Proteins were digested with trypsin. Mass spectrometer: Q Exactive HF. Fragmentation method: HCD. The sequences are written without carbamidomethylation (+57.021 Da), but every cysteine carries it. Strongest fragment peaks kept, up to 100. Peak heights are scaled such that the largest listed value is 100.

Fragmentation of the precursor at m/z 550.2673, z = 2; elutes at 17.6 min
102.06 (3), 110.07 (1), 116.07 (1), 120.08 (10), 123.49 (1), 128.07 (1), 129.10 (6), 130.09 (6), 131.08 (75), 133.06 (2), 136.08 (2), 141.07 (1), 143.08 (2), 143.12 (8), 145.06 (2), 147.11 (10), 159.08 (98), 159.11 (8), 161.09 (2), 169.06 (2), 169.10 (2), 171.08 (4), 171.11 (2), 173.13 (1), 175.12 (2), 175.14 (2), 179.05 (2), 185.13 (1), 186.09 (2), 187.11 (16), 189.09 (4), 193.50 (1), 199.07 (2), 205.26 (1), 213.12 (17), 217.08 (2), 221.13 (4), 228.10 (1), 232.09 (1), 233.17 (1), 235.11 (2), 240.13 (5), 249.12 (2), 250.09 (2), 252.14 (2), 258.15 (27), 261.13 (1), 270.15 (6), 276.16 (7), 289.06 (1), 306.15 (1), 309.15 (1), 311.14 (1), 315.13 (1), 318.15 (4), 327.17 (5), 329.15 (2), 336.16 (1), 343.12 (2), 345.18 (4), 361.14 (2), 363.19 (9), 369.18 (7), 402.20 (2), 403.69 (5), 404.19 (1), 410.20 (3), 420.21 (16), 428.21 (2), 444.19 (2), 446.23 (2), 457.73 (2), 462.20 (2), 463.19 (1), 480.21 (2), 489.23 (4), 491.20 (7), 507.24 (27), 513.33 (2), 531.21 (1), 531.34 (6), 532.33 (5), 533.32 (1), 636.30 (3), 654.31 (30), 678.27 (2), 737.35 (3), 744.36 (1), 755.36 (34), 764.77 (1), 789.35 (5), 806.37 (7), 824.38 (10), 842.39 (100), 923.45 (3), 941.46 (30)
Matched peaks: 102.06 Imm-E; 120.08 Imm-F; 129.10 y(1)-H2O; 130.09 y(1)-NH3; 131.08 a(2); 141.07 b(2)-H2O; 143.12 int. AV-CO; 145.06 int. SG; 147.11 y(1); 159.08 b(2); 159.11 int. VS-CO; 161.09 int. ST-CO; 169.10 int. VS-H2O; 171.08 int. ST-H2O; 171.11 int. AV; 187.11 int. VS; 189.09 int. ST; 199.07 int. SE-H2O; 217.08 int. SE; 221.13 int. TF-CO; 232.09 int. SGS; 235.11 int. FS; 240.13 b(3)-H2O; 249.12 int. TF; 258.15 b(3); 276.16 y(2); 318.15 int. STF-H2O; 327.17 b(4)-H2O; 336.16 int. STF; 345.18 b(4); 361.14 int. SGSE; 363.19 y(3); 369.18 y(7)-H2O++; 402.20 y(4)-H2O; 420.21 y(4); 428.21 b(5)-H2O; 489.23 y(5)-H2O; 507.24 y(5); 636.30 y(6)-H2O; 654.31 y(6); 737.35 b(8); 755.36 y(7); 806.37 b(9)-H2O; 824.38 b(9); 842.39 y(8); 923.45 y(9)-H2O; 941.46 y(9)
ID: SAVSTFSGSEK
Chance of being right: 99%
Molecular formula: C46H74N12O19; Bond coverage: 9 of 10; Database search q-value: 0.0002; Precursor neutral mass: 1098.520 Da; Residues whose order the peaks leave open: S1-A2